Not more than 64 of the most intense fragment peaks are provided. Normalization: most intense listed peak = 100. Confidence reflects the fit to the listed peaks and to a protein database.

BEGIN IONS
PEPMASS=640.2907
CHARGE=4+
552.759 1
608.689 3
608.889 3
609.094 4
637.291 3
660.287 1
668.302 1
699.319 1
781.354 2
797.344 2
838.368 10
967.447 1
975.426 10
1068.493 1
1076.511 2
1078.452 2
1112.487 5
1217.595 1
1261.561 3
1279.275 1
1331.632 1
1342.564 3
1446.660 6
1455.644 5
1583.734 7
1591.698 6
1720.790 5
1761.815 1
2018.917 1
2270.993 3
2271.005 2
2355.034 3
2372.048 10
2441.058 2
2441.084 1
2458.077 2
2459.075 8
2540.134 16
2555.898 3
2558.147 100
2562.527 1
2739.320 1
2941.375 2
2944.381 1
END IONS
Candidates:
* VSTHDQELGHLNN(deam)HHGGSSSSGGSR 80%
* VSTHDQELGHLN(deam)NHHGGSSSSGGSR 15%
The peaks do not settle the modification site.
Species: Homo sapiens
Peaks accounted for (top candidate):
637.291	y7
781.354	y9
838.368	y10
975.426	y11
1112.487	y12
1591.698	y16
1761.815	y18
2018.917	y20
2270.993	y22
2372.048	y23
2459.075	y24
668.302	b6
797.344	b7
967.447	b9
552.759	b10(2+)
1217.595	b11
1331.632	b12
1446.660	b13
1583.734	b14
1720.790	b15
699.319	b20(3+)
2355.034	y23-17
2441.058	y24-18
2558.147	precursor

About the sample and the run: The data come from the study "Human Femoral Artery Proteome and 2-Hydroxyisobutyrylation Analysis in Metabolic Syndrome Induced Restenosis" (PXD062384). Origin (species): Homo sapiens. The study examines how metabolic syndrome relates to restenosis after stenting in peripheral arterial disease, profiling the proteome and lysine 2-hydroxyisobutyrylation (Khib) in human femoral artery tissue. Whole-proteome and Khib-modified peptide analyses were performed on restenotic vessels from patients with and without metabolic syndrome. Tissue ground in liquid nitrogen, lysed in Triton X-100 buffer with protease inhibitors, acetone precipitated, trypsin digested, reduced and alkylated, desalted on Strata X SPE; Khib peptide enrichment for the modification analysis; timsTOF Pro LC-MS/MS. Digestion enzyme: trypsin. The instrument in this experiment was timsTOF Pro. Fragment m/z values are singly charged equivalents where a charge could be assigned, and as recorded otherwise.